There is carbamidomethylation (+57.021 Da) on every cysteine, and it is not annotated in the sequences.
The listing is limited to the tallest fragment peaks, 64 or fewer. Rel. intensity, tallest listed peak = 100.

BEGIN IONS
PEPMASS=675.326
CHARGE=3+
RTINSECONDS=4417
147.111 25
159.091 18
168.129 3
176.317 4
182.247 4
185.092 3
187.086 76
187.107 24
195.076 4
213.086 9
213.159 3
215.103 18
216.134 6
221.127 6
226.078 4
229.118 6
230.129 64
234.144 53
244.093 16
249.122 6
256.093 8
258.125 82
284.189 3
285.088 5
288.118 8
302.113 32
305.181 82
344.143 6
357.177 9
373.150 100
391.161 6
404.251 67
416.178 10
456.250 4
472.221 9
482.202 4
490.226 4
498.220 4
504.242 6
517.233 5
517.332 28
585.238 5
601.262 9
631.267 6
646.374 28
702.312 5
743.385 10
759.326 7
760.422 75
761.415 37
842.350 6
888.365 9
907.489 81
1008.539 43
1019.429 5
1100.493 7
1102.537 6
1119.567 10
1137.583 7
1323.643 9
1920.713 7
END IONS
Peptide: AWDVETGEQTFNEIVASK, probability 0.99
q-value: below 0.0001
From protein: Beta-mannosidase B (SMACR_01576, A0A8S8ZWR7)
Residues: 705-722
Observed mass: 2022.956 Da
Ion assignments:
- b3, 373.15
- b2, 258.13
- y3, 305.18
- y8, 907.49
- y7, 760.42
- y4, 404.25
- a2, 230.13
- y2, 234.14
- y9, 1008.54
- internal-WD, 302.11
- y6, 646.37
- y5, 517.33
- y1, 147.11
- internal-DV-CO, 187.11
- internal-DV, 215.10
- Imm-W, 159.09
- internal-NE, 244.09
- y10-NH3, 1119.57
- y7-NH3, 743.39
- internal-TGEQ, 416.18
- b4, 472.22
- b8, 888.37
- b5, 601.26
- internal-NEI, 357.18
- internal-ETG, 288.12
- b7, 759.33
- internal-FNEI, 504.24
- internal-FNE, 391.16
- internal-VE, 229.12
- internal-TF-CO, 221.13
- internal-DVE, 344.14
- y2-H2O, 216.13
- internal-TF, 249.12
- b6, 702.31
- internal-IV, 213.16

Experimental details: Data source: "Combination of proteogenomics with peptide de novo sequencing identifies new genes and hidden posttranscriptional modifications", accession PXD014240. Organism: Sordaria macrospora. enzyme=trypsin.